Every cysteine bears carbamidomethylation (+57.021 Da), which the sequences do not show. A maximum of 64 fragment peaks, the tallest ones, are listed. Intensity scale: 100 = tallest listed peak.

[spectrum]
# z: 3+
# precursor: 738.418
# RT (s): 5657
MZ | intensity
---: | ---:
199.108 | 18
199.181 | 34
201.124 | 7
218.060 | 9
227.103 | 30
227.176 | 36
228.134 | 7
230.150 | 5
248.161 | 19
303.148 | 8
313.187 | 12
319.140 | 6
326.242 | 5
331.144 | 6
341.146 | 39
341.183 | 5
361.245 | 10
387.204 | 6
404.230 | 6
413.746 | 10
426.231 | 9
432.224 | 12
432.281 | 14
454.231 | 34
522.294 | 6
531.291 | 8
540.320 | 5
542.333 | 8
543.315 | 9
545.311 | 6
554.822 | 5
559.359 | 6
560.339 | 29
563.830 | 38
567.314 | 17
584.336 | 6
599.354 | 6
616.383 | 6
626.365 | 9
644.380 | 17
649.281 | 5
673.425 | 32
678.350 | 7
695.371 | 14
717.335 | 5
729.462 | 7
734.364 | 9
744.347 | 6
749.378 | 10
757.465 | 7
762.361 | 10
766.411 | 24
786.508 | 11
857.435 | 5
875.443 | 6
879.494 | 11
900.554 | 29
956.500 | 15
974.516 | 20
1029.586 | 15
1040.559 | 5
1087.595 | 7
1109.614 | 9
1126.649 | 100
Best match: LLVGGFGLCGIPENLIQAITK (confidence 99%)
Mods: only the fixed ones
Formula: C101H169N25O28S
Bond coverage: 14 of 20
Order not shown by the fragments: G4-G7, C9-G10, T20-K21
Labelled peaks: {"y2": 248.161, "y3": 361.245, "y4": 432.281, "y5": 560.339, "y6": 673.425, "y7": 786.508, "y8": 900.554, "y9": 1029.586, "y10": 1126.649, "y10^2": 563.830, "b2": 227.176, "b3": 326.242, "b7": 644.380, "b8": 757.465, "b10": 974.516, "b11": 1087.595, "y2-18": 230.150, "y5-18": 542.333, "y5-17": 543.315, "y10-17": 1109.614, "y10-18^2": 554.822, "b7-18": 626.365, "b10-18": 956.500, "a2": 199.181, "a7": 616.383, "a8": 729.462, "internal PE-28": 199.108, "internal CG": 218.060, "internal PE": 227.103, "internal NL": 228.134, "internal IQA": 313.187, "internal GGFG": 319.140, "internal GLC": 331.144, "internal PEN": 341.146, "internal IPEN": 454.231, "internal PENLI": 567.314, "internal PENLIQ": 695.371}

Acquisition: Protein digestion was performed with trypsin. The technique used to fragment the peptides was HCD.